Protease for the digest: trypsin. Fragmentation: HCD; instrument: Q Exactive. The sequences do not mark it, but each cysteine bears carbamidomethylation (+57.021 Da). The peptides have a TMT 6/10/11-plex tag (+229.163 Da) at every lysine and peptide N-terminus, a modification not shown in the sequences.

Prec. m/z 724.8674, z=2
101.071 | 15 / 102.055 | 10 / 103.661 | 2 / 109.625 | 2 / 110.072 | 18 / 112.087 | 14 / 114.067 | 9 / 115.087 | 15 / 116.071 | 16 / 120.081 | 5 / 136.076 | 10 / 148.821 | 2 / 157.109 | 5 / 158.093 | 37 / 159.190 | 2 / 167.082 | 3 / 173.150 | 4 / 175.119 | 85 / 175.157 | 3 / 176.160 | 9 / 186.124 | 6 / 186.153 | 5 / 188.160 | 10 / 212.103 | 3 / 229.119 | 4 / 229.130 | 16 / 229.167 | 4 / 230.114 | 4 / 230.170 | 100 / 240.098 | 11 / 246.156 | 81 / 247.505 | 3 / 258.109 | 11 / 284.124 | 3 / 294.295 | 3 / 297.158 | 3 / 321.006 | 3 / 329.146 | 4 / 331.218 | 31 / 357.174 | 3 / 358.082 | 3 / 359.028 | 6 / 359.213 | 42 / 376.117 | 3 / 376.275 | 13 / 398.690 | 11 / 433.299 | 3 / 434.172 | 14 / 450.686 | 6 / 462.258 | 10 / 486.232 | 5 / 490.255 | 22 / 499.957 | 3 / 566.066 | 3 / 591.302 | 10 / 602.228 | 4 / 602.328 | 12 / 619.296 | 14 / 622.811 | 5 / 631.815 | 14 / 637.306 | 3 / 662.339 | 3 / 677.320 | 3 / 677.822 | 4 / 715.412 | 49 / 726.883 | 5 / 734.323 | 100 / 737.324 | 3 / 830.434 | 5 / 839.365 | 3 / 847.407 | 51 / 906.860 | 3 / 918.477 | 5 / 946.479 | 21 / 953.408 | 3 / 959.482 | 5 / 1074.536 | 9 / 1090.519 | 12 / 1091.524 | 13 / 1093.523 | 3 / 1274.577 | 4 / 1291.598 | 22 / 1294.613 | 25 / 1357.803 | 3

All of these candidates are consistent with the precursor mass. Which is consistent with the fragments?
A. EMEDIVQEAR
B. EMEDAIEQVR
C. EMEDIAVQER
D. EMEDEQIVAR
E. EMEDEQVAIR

EMEDIVQEAR, listed as A. b and y ions matched: 14 for A, 9 for B, 11 for C, 10 for D and 9 for E.

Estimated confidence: confident
Annotated peaks:
734.323	b4
230.170	cleaved tag
175.119	y1
246.156	y2
847.407	b5
715.412	y6
359.213	b1
158.093	y1-17
331.218	a1
490.255	b2
946.479	b6
229.130	y2-17
101.071	imm. Q
619.296	b3
112.087	imm. R-17
1091.524	y9 M+1
602.328	y5
1090.519	y9
240.098	int. QE-18
258.109	int. QE
462.258	a2
102.055	imm. E
591.302	a3
1074.536	b7
157.109	y1-18
959.482	y8
486.232	y4-17
830.434	y7
918.477	a6
329.146	int. QEA
230.114	int. QE-28
229.119	int. DI
376.117	int. MED